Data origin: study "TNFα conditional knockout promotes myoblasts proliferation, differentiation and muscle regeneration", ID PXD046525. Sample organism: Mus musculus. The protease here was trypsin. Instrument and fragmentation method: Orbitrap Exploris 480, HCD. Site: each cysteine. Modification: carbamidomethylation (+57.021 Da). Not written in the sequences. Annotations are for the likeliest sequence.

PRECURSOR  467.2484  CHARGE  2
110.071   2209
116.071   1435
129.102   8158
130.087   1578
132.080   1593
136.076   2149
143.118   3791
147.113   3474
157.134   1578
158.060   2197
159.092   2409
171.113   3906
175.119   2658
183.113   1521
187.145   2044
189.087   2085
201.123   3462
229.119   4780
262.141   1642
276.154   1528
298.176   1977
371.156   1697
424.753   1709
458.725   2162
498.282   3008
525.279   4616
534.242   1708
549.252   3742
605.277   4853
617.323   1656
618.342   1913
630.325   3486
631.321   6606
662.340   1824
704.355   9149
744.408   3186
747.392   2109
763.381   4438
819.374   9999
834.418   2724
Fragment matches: 129.102 is y1-H2O | 130.087 is y1-NH3 | 143.118 is a2 | 147.113 is y1 | 171.113 is b2 | 262.141 is y2 | 549.252 is y5 | 662.340 is y6 | 763.381 is y7 | 834.418 is y8
Call: VATLTADDK 99%
Elemental formula: C39H68N10O16
Theoretical neutral mass: 932.4815 Da
Precursor error: +0.8 ppm
Matched intensity: 28%
Protein match: Transmembrane 7 superfamily member 3 (Tm7sf3, Q9CRG1)
Residues: 226-234
Protein's organism: Mus musculus
Measured neutral mass: 932.482 Da